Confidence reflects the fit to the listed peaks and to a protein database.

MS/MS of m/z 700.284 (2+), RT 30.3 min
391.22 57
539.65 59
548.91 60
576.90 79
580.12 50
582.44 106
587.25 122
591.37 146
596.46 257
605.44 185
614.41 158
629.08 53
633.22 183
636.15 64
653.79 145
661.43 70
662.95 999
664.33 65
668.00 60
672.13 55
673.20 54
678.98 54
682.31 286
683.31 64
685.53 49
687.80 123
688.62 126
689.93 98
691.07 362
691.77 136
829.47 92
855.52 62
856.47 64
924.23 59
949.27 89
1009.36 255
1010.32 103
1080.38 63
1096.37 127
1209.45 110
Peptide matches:
1. ATFGC[Carbamidomethyl]HDGYSLDG	firm, 99%
Modified residues: carbamidomethylation on C5 | Specificity: one end was not made by the enzyme | Residues the ladder does not order: A1-T2, G4-Y9
Marked peaks: 662.95 is b12 2+; 691.07 is parent-H2O 2+; 1009.36 is b9; 605.44 is b11 2+ or y11-H2O 2+; 614.41 is y11 2+; 1096.37 is b10; 1209.45 is b11; 1010.32 is b9 13C; 1080.38 is y10; 391.22 is y4

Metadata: Conditions of this sample: run type: standard; material: synthetic tryptic peptide pool. Fragment spectra were generated by CID and measured on Orbitrap Fusion ETD. Fragment m/z values are accurate only to about 0.5. Material: synthetic peptides.